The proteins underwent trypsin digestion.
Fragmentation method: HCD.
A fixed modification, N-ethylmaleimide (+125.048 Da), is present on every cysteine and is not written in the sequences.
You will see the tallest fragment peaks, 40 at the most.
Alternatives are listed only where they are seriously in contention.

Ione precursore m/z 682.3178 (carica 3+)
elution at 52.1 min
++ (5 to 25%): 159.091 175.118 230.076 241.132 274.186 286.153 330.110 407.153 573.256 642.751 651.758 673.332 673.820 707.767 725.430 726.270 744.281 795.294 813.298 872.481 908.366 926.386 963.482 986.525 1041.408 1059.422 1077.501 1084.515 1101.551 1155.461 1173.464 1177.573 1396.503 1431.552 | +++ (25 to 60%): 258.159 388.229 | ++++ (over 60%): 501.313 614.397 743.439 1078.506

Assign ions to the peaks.
175.118 y1 | 230.076 DN internal | 274.186 y2 | 330.110 b3-H2O | 388.229 y3 | 407.153 b7-H2O++ | 501.313 y4 | 614.397 y5 | 642.751 b11-H2O++ | 651.758 b11++ | 707.767 b12-NH3++ | 725.430 y6-H2O | 726.270 b6-H2O | 743.439 y6 | 744.281 b6 | 813.298 b7-H2O | 872.481 y7 | 926.386 b8-H2O | 986.525 y8 | 1041.408 b9-H2O | 1059.422 b9 | 1084.515 y9-NH3 | 1101.551 y9 | 1155.461 b10-H2O | 1173.464 b10 | 1431.552 b12

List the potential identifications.
EAM[+15.9949]MHQSLDNEEILNVR (probable); else EAMM[+15.9949]HQSLDNEEILNVR (unlikely)
The doubt is over which residue is modified.

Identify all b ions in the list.
b6, b9, b10, b11 and b12.

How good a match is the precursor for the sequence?
The calculated value is m/z 682.3191, and the resulting error is -1.9 ppm.